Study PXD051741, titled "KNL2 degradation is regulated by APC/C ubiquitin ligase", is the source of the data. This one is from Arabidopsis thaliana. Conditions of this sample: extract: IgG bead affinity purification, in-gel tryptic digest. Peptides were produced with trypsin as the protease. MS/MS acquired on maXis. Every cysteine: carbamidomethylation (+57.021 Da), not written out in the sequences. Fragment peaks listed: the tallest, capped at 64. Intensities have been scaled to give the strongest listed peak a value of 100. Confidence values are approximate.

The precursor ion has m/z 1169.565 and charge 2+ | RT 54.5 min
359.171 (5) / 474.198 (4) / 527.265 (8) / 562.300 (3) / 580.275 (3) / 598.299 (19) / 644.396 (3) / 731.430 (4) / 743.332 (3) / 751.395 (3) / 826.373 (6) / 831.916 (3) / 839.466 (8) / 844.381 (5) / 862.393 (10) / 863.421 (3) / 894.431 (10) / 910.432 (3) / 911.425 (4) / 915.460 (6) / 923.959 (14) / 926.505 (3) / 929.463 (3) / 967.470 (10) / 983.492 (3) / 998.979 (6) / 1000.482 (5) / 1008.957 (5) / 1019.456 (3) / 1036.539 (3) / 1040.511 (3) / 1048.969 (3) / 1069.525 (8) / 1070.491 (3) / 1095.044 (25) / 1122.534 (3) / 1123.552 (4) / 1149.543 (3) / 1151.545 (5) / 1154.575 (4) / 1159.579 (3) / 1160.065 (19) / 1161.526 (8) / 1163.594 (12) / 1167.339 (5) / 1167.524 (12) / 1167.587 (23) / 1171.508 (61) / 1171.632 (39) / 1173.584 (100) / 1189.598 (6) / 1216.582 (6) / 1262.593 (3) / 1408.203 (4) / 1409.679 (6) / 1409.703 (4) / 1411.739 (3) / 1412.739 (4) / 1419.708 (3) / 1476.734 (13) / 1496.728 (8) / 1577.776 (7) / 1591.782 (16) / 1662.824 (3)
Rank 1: EAGFSPATTGPSILDGSTSSAAWK
Estimated probability: 90%
Next best: none found
Molecular formula: C102H156N26O37
Intensity explained: 18%
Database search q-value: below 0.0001
Neutral mass: 2337.115 Da
Stretches of unproven order: E1-A2, G3-F4, P6-T8, P11-I13, L14-D15, G16-S19, S20-K24
Annotation: 474.20 [b5-H2O] | 562.30 [y5] | 743.33 [b8-H2O] | 844.38 [b9-H2O] | 862.39 [b9] | 894.43 [y9] | 915.46 [y19-NH3^2+] | 923.96 [y19^2+] | 967.47 [y20^2+] | 1069.53 [y22^2+] | 1122.53 [y11] | 1216.58 [b13] | 1419.71 [y14] | 1476.73 [y15] | 1577.78 [y16]